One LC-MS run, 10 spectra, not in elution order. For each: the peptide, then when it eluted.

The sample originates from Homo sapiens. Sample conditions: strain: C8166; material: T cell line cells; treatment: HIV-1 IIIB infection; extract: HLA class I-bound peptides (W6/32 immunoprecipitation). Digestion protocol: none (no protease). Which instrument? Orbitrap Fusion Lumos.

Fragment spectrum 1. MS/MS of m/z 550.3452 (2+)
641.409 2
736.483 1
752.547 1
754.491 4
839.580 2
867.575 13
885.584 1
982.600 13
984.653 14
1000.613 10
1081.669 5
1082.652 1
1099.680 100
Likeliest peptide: DLRKKILDV (99%)
Ion assignments:
ion	m/z
b5	641.409
b6-H2O	736.483
b6	754.491
a7	839.580
b7	867.575
b8	982.600
y8	984.653
precursor	1099.680
Recorded at 37.4 min

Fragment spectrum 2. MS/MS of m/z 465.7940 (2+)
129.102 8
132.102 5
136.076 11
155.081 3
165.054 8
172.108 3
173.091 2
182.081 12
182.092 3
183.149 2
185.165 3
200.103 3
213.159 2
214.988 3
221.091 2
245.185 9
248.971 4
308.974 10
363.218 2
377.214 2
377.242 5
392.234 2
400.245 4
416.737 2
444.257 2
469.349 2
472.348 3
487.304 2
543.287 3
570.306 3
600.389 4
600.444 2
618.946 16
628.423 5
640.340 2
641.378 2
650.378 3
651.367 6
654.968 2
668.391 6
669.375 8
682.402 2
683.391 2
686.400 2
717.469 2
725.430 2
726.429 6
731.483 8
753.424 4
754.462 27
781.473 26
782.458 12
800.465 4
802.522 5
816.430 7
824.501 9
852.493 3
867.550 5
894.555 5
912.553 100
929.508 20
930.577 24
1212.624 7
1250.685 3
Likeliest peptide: QAMKKVLL (99%)
Ion assignments:
ion	m/z
y1	132.102
a2	172.108
b2-H2O	182.092
b2	200.103
y2	245.185
b7^2	400.245
internal KKVL	469.349
y4	472.348
internal MKKV	487.304
b5-NH3	570.306
y5	600.444
b6-H2O	668.391
b6-NH3	669.375
b6	686.400
y6	731.483
b7-H2O	781.473
b7-NH3	782.458
y7	802.522
precursor	930.577
Looks chimeric with: REKEPIVGSTDY (3+, m/z 465.24): y1 182.081, b4 543.287, b5 640.340, b6 753.424, b7 852.493, b11 1212.624
Recorded at 30.8 min

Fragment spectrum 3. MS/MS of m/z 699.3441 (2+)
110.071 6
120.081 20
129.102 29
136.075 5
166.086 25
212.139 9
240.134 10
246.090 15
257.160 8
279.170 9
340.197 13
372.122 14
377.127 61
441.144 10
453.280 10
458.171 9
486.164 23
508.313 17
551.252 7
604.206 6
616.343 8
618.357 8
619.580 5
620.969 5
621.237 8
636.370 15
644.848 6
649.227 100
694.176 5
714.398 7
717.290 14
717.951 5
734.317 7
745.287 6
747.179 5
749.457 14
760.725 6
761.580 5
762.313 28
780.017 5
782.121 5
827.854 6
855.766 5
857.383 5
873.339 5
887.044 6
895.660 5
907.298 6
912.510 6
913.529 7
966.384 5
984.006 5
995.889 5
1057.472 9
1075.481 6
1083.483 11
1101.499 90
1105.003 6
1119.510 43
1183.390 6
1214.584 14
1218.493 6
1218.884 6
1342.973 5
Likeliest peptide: [Gln->pyro-Glu]-QEMNYIQKTLF (99%)
Ion assignments:
ion	m/z
Imm-F	120.081
Imm-Y	136.075
y1	166.086
internal MN	246.090
internal QK	257.160
y2	279.170
b3	372.122
a4	458.171
b4	486.164
y4	508.313
b9-H2O^2	551.252
y5-H2O	618.357
a5	621.237
y5	636.370
b5	649.227
a6	734.317
b6-NH3	745.287
y6	749.457
b6	762.313
b7-NH3	873.339
y7	912.510
b9-H2O	1101.499
b9	1119.510
b10-H2O	1214.584
Recorded at 83.9 min

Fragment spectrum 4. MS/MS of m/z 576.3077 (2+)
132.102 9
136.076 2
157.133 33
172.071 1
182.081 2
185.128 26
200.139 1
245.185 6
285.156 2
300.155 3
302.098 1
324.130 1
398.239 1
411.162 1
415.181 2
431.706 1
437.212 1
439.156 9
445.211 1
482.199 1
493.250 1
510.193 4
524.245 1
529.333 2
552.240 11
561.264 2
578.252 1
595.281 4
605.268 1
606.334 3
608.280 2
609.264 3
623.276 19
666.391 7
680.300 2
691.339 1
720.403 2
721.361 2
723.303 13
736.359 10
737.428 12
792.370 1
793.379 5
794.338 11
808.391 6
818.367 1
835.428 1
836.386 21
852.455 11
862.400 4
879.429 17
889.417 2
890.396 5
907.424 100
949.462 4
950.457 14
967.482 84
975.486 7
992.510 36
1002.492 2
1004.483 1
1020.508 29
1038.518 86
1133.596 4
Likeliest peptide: IADDAHIGNLL (99%)
Ion assignments:
ion	m/z
y1	132.102
a2	157.133
internal GN	172.071
b2	185.128
y2	245.185
internal IGN	285.156
b3	300.155
internal ADD	302.098
internal DAH	324.130
y4-H2O	398.239
b4	415.181
internal DAHI	437.212
internal DDAH	439.156
b9-H2O^2	445.211
y5	529.333
a6	595.281
b6-H2O	605.268
b6	623.276
y6	666.391
y7-NH3	720.403
b7	736.359
y7	737.428
b8	793.379
y8-NH3	835.428
y8	852.455
a9	879.429
b9-H2O	889.417
b9-NH3	890.396
b9	907.424
y9-NH3	950.457
y9	967.482
a10	992.510
b10-H2O	1002.492
b10	1020.508
y10	1038.518
Recorded at 57.6 min

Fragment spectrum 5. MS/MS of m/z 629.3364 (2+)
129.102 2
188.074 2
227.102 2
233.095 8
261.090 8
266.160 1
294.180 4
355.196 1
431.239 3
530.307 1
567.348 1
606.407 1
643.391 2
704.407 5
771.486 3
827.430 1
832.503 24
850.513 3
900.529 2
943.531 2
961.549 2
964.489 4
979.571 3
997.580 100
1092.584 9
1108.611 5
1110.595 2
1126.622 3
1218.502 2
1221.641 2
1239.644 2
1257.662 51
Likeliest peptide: MEPEKLVHKF (99%)
Ion assignments:
ion	m/z
internal EP	227.102
a2	233.095
b2	261.090
internal HK	266.160
y2	294.180
internal PEK	355.196
y3	431.239
y4	530.307
internal PEKLV	567.348
y5	643.391
internal PEKLVH	704.407
y6	771.486
b7	827.430
y7	900.529
b8	964.489
y8-H2O	979.571
y8	997.580
b9	1092.584
y9-H2O	1108.611
y9	1126.622
precursor	1257.662
Recorded at 33.6 min

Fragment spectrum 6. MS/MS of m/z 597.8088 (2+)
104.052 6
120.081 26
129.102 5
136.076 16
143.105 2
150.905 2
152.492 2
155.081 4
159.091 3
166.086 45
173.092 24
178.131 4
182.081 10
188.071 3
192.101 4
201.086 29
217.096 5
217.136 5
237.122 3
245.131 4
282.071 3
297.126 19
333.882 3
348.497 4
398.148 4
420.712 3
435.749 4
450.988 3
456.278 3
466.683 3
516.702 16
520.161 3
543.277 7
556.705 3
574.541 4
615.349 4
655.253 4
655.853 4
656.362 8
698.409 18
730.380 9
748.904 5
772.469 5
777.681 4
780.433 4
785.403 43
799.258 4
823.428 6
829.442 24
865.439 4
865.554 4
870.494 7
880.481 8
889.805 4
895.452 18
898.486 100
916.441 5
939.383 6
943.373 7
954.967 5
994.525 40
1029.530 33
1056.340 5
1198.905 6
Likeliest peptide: AEVDKLELMF (99%)
Ion assignments:
ion	m/z
Imm-M	104.052
Imm-F	120.081
y1	166.086
a2	173.092
b2	201.086
internal LM-CO	217.136
internal LM	245.131
y2	297.126
internal VDKL	456.278
b5	543.277
b6	656.362
y6	780.433
b7	785.403
a8	870.494
b8-H2O	880.481
y7	895.452
b8	898.486
y8	994.525
b9	1029.530
Recorded at 72.4 min

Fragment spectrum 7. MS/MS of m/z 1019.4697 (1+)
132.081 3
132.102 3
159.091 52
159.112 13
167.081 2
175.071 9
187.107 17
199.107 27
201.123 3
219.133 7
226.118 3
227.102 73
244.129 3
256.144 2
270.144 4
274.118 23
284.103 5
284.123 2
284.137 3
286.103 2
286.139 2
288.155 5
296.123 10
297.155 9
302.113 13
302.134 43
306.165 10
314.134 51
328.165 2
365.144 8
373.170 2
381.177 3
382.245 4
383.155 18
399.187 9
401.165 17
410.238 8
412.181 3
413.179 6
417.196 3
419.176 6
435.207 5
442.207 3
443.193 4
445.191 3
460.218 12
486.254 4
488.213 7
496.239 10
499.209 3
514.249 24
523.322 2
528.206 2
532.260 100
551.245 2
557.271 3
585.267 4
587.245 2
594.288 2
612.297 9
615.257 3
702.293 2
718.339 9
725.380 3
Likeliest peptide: SVDWPESSL (99%)
Ion assignments:
ion	m/z
y1	132.102
Imm-W	159.091
a2	159.112
internal SS	175.071
b2	187.107
internal PE-CO	199.107
y2-H2O	201.123
y2	219.133
internal PE	227.102
internal WP-CO	256.144
internal DW-CO	274.118
internal WP	284.137
y3-H2O	288.155
internal PES-H2O	296.123
internal DW	302.113
b3	302.134
y3	306.165
internal PES	314.134
internal PESS	401.165
internal WPE	413.179
y4-H2O	417.196
y4	435.207
a4	460.218
b4	488.213
y5-H2O	514.249
internal DWPE	528.206
y5	532.260
a5	557.271
b5	585.267
y6	718.339
Recorded at 66.4 min

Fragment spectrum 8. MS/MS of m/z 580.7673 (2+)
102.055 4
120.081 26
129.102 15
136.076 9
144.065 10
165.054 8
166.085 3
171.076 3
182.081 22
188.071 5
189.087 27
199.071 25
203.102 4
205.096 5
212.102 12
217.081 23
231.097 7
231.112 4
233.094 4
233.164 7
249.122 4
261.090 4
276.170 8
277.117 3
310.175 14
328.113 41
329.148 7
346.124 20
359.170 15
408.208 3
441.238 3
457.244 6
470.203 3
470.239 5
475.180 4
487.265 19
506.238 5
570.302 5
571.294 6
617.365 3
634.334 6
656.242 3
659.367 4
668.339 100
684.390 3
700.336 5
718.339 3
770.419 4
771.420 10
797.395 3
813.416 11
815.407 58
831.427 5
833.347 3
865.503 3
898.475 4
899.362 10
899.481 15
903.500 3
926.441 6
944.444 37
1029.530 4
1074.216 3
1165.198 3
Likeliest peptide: DTEFPNFKY (99%)
Ion assignments:
ion	m/z
Imm-E	102.055
Imm-F	120.081
Imm-Y	136.076
y1	182.081
a2	189.087
b2-H2O	199.071
internal TE-CO	203.102
internal PN	212.102
b2	217.081
internal TE	231.097
internal EF-CO	249.122
internal FK	276.170
internal EF	277.117
y2	310.175
b3-H2O	328.113
b3	346.124
internal FPN	359.170
y6^2	408.208
y3	457.244
b4-H2O	475.180
internal PNFK	487.265
internal FPNF	506.238
y5	668.339
y6	815.407
b7-H2O	833.347
y7-H2O	926.441
y7	944.444
Recorded at 59.8 min

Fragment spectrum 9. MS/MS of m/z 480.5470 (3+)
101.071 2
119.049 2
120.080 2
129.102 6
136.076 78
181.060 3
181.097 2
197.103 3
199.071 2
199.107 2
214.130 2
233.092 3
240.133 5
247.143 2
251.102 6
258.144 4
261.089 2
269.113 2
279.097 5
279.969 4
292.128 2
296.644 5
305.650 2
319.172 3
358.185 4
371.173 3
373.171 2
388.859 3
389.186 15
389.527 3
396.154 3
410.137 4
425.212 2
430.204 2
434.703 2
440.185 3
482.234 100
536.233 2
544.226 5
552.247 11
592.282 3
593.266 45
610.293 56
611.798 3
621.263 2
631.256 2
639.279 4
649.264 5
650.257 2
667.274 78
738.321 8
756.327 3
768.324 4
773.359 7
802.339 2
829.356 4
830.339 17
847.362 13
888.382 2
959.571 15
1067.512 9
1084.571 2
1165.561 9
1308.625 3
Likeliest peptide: KEMYDYQGRSY (99%)
Ion assignments:
ion	m/z
Imm-Q	101.071
Imm-Y	136.076
internal GR	214.130
b2-H2O	240.133
y2-H2O	251.102
b2	258.144
internal EM	261.089
y2	269.113
internal YD	279.097
internal YQ	292.128
y5-H2O^2	296.644
y5^2	305.650
b3-H2O	371.173
b3	389.186
internal MYD	410.137
y3	425.212
y4	482.234
b4	552.247
y5-H2O	592.282
y5-NH3	593.266
y5	610.293
b10-NH3^2	621.263
a5	639.279
b5-H2O	649.264
b5	667.274
y6-NH3	756.327
y6	773.359
a6	802.339
b6	830.339
y7	888.382
Recorded at 30.2 min

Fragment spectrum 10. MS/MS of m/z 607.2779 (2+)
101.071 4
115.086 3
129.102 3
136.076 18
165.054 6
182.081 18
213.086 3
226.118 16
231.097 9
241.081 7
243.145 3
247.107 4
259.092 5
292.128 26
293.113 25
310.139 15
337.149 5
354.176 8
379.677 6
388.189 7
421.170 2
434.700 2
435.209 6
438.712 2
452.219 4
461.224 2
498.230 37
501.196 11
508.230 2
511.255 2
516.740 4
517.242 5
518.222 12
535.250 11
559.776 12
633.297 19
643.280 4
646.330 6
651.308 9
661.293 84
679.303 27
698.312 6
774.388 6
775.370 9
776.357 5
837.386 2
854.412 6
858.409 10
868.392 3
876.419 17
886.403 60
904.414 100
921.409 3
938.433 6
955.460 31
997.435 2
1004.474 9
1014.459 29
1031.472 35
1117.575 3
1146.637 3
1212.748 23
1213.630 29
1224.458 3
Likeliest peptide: EETRYPQQY (99%)
Ion assignments:
ion	m/z
Imm-Q	101.071
Imm-Y	136.076
y1	182.081
internal PQ	226.118
a2	231.097
b2-H2O	241.081
b2	259.092
y2-H2O	292.128
y2-NH3	293.113
y2	310.139
internal PQQ	354.176
b6-H2O^2	379.677
y3-NH3	421.170
b4-H2O	498.230
b8-NH3^2	508.230
b8^2	516.740
y4-H2O	517.242
y4-NH3	518.222
y4	535.250
a5	651.308
b5-H2O	661.293
b5	679.303
y5	698.312
b6	776.357
y6-NH3	837.386
y6	854.412
a7	876.419
b7-H2O	886.403
b7	904.414
y7-NH3	938.433
y7	955.460
b8-H2O	1014.459
Recorded at 28.9 min